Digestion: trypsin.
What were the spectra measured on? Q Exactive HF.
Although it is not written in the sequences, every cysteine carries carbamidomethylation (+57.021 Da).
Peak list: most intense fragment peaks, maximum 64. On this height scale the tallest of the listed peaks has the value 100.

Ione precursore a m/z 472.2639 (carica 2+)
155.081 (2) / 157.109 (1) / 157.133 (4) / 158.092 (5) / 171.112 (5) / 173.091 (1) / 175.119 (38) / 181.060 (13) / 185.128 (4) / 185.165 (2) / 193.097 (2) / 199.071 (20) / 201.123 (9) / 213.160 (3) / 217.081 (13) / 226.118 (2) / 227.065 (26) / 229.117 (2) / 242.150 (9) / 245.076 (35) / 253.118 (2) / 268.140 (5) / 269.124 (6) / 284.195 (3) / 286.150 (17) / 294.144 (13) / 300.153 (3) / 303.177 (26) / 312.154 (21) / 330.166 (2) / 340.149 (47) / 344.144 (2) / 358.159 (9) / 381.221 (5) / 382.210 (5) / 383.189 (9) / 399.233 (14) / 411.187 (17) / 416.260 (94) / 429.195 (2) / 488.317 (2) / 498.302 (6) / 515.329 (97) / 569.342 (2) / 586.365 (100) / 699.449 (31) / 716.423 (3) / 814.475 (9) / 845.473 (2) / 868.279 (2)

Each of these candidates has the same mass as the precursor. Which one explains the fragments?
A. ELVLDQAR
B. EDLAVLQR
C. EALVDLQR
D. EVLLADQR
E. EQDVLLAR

Choice B, EDLAVLQR.

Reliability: 99%
Annotated peaks: 175.12: y1+, 303.18: y2+, 416.26: y3+, 515.33: y4+, 586.37: y5+, 699.45: y6+, 814.48: y7+, 245.08: b2+, 358.16: b3+, 429.20: b4+, 157.11: y1-H2O+, 158.09: y1-NH3+, 286.15: y2-NH3+, 399.23: y3-NH3+, 498.30: y4-NH3+, 569.34: y5-NH3+, 227.07: b2-H2O+, 340.15: b3-H2O+, 411.19: b4-H2O+, 217.08: a2+, 330.17: a3+, 157.13: internal LA-CO, 171.11: internal AV, 185.13: internal LA, 185.17: internal VL-CO, 201.12: internal DL-CO, 213.16: internal VL, 229.12: internal DL, 242.15: internal LQ, 284.20: internal LAV, 300.15: internal DLA